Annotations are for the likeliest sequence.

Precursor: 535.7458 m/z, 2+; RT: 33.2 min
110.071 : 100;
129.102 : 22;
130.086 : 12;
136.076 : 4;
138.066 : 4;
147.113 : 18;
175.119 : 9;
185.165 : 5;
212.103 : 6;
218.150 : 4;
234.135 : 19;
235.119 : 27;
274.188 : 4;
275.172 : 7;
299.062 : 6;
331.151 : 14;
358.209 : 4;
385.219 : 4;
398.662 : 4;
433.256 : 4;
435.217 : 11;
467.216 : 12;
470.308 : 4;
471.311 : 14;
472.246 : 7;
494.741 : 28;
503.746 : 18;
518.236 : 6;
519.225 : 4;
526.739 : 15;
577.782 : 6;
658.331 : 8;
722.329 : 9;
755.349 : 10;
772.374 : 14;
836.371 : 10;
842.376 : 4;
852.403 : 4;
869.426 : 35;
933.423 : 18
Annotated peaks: 147.113 [y1 +K]; 218.150 [y2 +A]; 275.172 [y3 +G]; 722.329 [y6 +WNM(+15.99)]; 836.371 [y7 +N]; 933.423 [y8 +P]; 467.216 [y8(2+)]; 235.119 [b2 +HP]; 398.662 [b6(2+)]; 129.102 [y1-H2O]; 130.086 [y1-NH3]; 358.209 [y4-CH4SO]; 519.225 [y5-NH3]; 658.331 [y6-CH4SO]; 772.374 [y7-CH4SO]; 869.426 [y8-CH4SO]; 435.217 [y8-CH4SO(2+)]; 331.151 [b3-H2O]; 503.746 [parent-CH4SO(2+)]; 526.739 [parent-H2O(2+)]; 212.103 [int(PN)]; 110.071 [immonium H]
Top candidate: HPNWNM(+15.99)GAK 0.99
Formula: C46H67N15O13S
Calculated monoisotopic mass: 1069.4763 Da
Precursor mass error: +0.7 ppm
Bonds covered: 6 of 8
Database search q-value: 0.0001
From protein: 1-deoxy-D-xylulose 5-phosphate reductoisomerase (dxr, A0A857DHU8)
Organism: Dehalobacter restrictus
Measured neutral mass: 1069.477 Da
Order not shown by the fragments: W4-M6

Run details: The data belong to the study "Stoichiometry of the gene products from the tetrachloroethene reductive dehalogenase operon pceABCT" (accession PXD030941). The sample was prepared from Dehalobacter restrictus. The proteins had been digested by trypsin. Instrument: Orbitrap Exploris 480, HCD.